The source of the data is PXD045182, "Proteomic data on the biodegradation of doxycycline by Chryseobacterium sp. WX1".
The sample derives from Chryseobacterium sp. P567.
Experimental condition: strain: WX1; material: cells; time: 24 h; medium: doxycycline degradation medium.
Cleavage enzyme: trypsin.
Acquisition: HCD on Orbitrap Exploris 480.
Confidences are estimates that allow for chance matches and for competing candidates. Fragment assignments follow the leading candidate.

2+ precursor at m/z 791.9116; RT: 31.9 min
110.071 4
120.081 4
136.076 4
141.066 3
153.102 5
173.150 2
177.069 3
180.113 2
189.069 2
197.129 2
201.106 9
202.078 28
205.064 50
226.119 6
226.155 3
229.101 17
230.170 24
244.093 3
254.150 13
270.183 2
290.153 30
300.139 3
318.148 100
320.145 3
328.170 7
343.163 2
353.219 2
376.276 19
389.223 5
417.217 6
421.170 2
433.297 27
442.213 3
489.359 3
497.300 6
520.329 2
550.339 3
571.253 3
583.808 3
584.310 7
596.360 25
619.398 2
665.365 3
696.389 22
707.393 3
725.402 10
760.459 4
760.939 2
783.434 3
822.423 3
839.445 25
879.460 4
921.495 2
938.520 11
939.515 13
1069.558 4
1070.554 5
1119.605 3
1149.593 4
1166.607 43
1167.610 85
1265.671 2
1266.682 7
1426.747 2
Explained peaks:
376.28 y1+ +K[+229.1629]
433.30 y2+ +G
596.36 y3+ +Y
725.40 y4+ +E
839.45 y5+ +N
938.52 y6+ +V
1069.56 y7+ +M
1166.61 y8+ +P
583.81 y8++
1265.67 y9+ +V
205.06 b2+ +M[+15.9949]G
318.15 b3+ +L
417.22 b4+ +V
707.39 y4-H2O+
822.42 y5-NH3+
921.50 y6-NH3+
141.07 b2-CH4SO+
254.15 b3-CH4SO+
300.14 b3-H2O+
353.22 b4-CH4SO+
177.07 a2+
290.15 a3+
389.22 a4+
197.13 int(VP)
201.11 int(PM-CO)
229.10 int(PM)
244.09 int(NE)
270.18 int(GLV)
328.17 int(VPM)
343.16 int(VNE)
442.21 int(PMVN)
571.25 int(PMVNE)
136.08 imm Y
230.17 tag ion
1070.55 y7+ M+1
Top hit: M[+15.9949]GLVPMVNEYGK[+229.1629]
Confidence in the match: 99%
Modifications: oxidation on M1 and a TMT 6/10/11-plex tag on K12
Precursor error: -0.7 ppm
Intensity explained: 67%
Order not shown by the fragments: M1-G2